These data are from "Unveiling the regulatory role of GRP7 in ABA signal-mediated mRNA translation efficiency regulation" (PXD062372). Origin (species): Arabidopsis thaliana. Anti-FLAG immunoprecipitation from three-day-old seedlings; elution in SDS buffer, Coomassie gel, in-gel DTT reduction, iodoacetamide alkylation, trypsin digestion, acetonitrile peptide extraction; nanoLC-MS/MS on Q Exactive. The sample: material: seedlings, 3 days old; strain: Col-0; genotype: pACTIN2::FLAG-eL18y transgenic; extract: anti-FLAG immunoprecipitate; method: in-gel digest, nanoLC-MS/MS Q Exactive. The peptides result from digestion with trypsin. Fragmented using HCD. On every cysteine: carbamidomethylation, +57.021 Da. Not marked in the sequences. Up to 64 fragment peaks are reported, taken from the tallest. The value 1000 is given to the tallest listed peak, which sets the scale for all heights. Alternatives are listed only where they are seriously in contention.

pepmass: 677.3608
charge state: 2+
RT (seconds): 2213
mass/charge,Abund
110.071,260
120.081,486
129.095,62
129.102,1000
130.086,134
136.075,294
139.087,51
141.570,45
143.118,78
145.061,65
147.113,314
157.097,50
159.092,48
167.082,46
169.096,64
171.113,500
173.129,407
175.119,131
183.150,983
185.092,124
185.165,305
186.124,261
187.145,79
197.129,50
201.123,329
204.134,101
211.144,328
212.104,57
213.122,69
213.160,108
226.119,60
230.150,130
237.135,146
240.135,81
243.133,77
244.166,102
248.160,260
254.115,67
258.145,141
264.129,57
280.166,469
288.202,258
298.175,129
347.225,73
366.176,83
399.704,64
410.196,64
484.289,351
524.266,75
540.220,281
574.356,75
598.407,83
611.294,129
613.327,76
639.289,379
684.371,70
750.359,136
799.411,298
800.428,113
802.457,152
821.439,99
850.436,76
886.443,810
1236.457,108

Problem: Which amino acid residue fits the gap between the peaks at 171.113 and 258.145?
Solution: The residue matching the gap of 87.032 is serine (S), residue mass 87.032.

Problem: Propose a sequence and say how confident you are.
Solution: LGSPLSWEHVTK
Probability correct: 99%

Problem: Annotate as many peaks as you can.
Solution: 110.071 is H immonium, 129.102 is y1-H2O, 130.086 is y1-NH3, 143.118 is a2, 147.113 is y1, 159.092 is W immonium, 171.113 is b2, 230.150 is a3, 240.135 is b3-H2O, 248.160 is y2, 258.145 is b3, 280.166 is int. SPL-H2O, 298.175 is int. SPL, 347.225 is y3, 366.176 is int. EHV, 484.289 is y4, 540.220 is int. SWEH, 613.327 is y5, 750.359 is int. PLSWEH, 799.411 is y6, 886.443 is y7

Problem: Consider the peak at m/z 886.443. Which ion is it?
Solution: At m/z 886.443 the ion is y7, which denotes the last 7 residues (SWEHVTK), charge 1+.

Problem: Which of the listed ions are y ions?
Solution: y1, y2, y3, y4, y5, y6 and y7.

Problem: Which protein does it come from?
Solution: Aspartate aminotransferase, mitochondrial (ASP1, P46643), residues 363 to 374 (not unique: other genes encoding it, 3).

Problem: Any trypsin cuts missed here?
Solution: No site was missed.